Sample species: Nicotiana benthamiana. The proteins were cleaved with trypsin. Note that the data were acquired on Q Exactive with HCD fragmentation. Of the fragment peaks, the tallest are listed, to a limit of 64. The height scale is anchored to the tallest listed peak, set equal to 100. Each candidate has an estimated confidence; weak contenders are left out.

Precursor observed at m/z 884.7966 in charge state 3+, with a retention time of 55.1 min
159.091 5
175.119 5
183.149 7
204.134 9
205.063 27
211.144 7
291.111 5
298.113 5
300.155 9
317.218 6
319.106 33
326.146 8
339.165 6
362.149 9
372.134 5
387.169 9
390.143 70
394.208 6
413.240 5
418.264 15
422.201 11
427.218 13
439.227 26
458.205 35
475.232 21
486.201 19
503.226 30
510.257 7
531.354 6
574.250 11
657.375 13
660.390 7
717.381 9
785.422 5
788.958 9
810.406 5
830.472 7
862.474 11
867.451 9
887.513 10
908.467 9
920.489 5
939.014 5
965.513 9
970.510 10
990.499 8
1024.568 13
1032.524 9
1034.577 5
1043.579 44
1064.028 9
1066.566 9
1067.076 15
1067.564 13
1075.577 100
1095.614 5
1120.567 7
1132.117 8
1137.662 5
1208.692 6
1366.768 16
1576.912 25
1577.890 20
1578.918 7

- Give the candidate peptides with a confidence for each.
  M[+15.9949]GNALPLTDM[+15.9949]PLGTAIHNIEITLGK (0.99)

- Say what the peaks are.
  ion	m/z
internal LP-CO	183.149
y2	204.134
b2	205.063
internal LP	211.144
a3	291.111
y3	317.218
b3	319.106
b4-CH4SO	326.146
a4	362.149
b4-H2O	372.134
b4	390.143
y4	418.264
internal PLTD	427.218
b5-CH4SO	439.227
a5	475.232
b5-NH3	486.201
b5	503.226
y5	531.354
internal PLTDM[+15.9949]	574.250
y6	660.390
y15++	788.958
y16-CH4SO++	830.472
y16++	862.474
y8	887.513
y18++	970.510
y9	1024.568
y20-CH4SO++	1043.579
y20-H2O++	1066.566
y20-NH3++	1067.076
y20++	1075.577
y21++	1132.117
y10	1137.662
y11	1208.692
y13	1366.768
y15	1576.912